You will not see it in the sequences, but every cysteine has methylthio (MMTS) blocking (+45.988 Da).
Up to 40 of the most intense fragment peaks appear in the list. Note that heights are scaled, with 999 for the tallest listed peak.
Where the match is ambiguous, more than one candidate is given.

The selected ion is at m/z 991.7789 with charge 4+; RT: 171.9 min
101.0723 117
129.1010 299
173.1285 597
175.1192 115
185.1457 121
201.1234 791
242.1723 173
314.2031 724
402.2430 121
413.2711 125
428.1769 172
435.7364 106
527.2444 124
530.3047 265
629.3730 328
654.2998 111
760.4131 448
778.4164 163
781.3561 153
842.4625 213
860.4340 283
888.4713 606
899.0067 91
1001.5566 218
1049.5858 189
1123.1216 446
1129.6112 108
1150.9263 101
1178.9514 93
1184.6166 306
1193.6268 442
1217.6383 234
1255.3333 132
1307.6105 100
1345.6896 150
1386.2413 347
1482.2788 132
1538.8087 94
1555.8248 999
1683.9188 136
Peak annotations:
* 101.0723 = Q immonium
* 173.1285 = a2
* 175.1192 = y1
* 201.1234 = b2
* 402.2430 = y3
* 413.2711 = b4
* 428.1769 = internal PSEN
* 527.2444 = internal PSENV
* 530.3047 = y4
* 629.3730 = y5
* 760.4131 = y6
* 778.4164 = y13++
* 842.4625 = y14++
* 860.4340 = b16++
* 888.4713 = y7
* 899.0067 = y15++
* 1001.5566 = y8
* 1049.5858 = y18++
* 1123.1216 = y19++
* 1129.6112 = y9
* 1150.9263 = y30+++
* 1184.6166 = y31+++
* 1193.6268 = b11
* 1217.6383 = y32+++
* 1255.3333 = y33+++
* 1345.6896 = y11
* 1386.2413 = y24++
* 1482.2788 = b27++
* 1538.8087 = b28++
* 1555.8248 = y13
* 1683.9188 = y14
First choice: SLLVTASQHQQPSENVFSTLLKPISEQIQMVQNLR
Chance of being right: 99%
Elemental formula: C173H287N49O55S
Cleavages seen: 19 of 34

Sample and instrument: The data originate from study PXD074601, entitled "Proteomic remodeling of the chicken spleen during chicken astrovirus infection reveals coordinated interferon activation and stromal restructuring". The sample comes from Gallus gallus. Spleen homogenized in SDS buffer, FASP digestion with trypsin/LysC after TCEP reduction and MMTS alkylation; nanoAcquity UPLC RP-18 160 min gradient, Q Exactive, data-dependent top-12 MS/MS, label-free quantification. Conditions of this sample: strain: specific-pathogen-free White Leghorn; material: spleen; time: 4 days post-infection. Proteins were proteolysed with trypsin. Instrument of acquisition: Q Exactive.